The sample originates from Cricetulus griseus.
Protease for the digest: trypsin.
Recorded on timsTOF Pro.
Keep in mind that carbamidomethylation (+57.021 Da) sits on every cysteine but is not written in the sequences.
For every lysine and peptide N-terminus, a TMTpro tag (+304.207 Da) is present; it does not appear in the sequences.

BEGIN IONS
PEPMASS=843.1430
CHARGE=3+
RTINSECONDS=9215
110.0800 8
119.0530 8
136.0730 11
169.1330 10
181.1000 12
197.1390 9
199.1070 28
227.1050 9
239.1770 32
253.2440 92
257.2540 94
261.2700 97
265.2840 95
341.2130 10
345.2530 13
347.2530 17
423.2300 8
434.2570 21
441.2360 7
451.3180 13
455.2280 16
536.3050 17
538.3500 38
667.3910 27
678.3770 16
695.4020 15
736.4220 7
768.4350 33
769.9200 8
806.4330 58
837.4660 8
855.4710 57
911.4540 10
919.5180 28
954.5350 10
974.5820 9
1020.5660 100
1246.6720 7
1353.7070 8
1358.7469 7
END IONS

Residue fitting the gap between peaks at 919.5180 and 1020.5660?
The difference is 101.0480, which corresponds to threonine (T), residue mass 101.0477.

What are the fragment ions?
1020.57: b6; 806.43: b4; 855.47: y5; 538.35: y2; 768.44: y4; 919.52: b5; 667.39: y3; 434.26: b1; 678.38: b3; 451.32: y1; 954.54: y6; 837.47: precursor-NH3+++; 441.24: internal LTPE

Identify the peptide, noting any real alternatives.
EPFQLTPEILTVSTESK [confident]